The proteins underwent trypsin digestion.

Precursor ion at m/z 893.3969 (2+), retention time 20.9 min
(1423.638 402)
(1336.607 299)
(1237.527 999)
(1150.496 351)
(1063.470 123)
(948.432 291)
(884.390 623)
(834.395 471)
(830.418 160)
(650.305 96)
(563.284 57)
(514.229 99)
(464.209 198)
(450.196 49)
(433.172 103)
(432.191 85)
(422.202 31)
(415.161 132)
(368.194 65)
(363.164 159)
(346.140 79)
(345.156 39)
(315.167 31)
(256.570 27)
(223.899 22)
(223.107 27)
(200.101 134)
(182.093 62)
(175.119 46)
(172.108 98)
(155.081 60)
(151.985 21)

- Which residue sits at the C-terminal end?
  R, that is, arginine.

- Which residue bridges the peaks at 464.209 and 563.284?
  The step is 99.075; valine (V) has residue mass 99.068 and matches it.

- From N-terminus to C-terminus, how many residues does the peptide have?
  Length: 17 residues.

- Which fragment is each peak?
  175.119  y1
464.209  y4
563.284  y5
650.305  y6
834.395  y8
948.432  y9
1063.470  y10
1150.496  y11
1237.527  y12
1336.607  y13
1423.638  y14
200.101  b2
363.164  b3
450.196  b4
182.093  b2-H2O
345.156  b3-H2O
346.140  b3-NH3
432.191  b4-H2O
433.172  b4-NH3
172.108  a2
422.202  a4
884.390  precursor-H2O 2+

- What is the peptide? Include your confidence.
  1) QAYSVSSDNPSSVSSDR, 99%

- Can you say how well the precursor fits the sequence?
  From the calculated m/z, 893.3979, an error of -1.1 ppm follows.

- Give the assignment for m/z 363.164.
  That peak, m/z 363.164, is b3: the first 3 residues (QAY), charge 1+.